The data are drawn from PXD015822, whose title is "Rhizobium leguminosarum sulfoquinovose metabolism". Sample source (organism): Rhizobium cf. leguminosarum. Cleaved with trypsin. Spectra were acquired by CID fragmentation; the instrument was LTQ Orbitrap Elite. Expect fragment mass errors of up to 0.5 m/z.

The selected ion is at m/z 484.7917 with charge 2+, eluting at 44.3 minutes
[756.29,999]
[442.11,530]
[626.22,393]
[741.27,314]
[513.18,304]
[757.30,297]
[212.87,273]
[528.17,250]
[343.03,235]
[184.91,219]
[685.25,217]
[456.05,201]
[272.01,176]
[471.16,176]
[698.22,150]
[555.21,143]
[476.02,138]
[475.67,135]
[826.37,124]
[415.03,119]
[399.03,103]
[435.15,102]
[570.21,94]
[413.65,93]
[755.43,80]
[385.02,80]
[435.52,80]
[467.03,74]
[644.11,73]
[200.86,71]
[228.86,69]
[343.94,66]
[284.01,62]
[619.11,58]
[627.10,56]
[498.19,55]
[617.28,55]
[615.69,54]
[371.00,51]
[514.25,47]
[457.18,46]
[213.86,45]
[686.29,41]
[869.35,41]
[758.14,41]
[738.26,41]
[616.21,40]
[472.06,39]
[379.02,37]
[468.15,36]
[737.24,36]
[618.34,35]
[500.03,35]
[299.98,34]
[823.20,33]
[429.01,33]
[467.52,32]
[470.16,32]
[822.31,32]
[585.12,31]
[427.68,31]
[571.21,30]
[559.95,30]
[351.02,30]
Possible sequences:
1. AAAEIGIPVK, probability 60%
2. AAAEIGVPIK, probability 30%
3. VLADVPNIK, probability 5%
The evidence is split between these peptides.
What each peak is, taking the likeliest candidate: 343.03 [b4 or y3]; 413.65 [y8²⁺]; 456.05 [b5 or y4]; 475.67 [prec-H2O²⁺]; 513.18 [y5]; 514.25 [y5 M+1]; 626.22 [y6 or b7]; 737.24 [y7-H2O]; 738.26 [y7-NH3]; 755.43 [y7]; 822.31 [b9]; 826.37 [y8]